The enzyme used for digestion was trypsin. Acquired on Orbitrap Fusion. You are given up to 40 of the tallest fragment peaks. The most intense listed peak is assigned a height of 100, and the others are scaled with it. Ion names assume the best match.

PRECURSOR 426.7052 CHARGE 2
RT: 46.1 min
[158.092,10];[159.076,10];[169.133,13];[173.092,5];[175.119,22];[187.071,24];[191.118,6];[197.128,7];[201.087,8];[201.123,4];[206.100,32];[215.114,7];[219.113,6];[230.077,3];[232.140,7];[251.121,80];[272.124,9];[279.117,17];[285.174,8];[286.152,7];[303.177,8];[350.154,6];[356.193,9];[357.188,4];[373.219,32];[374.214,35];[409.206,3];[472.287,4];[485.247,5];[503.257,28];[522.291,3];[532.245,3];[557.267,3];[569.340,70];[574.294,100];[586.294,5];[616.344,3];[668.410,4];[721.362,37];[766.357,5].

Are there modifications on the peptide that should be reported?
No, none to report.

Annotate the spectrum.
y1 +R: 175.119
y2 +G: 232.140
y3 +A: 303.177
y4 +A: 374.214
y5 +E: 503.257
y6 +A: 574.294
y7 +F: 721.362
b2 +MF: 279.117
b3 +A: 350.154
y1-NH3: 158.092
y2-NH3: 215.114
y3-NH3: 286.152
y4-NH3: 357.188
y5-H2O: 485.247
y6-NH3: 557.267
a2: 251.121
int AE-CO: 173.092
int FA-CO: 191.118
int AE: 201.087
int FA: 219.113
int AEA: 272.124

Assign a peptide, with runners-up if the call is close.
* MFAEAAGR | 99%

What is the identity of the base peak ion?
Peak m/z 574.294 -> y6: the last 6 residues (AEAAGR), charge 1+.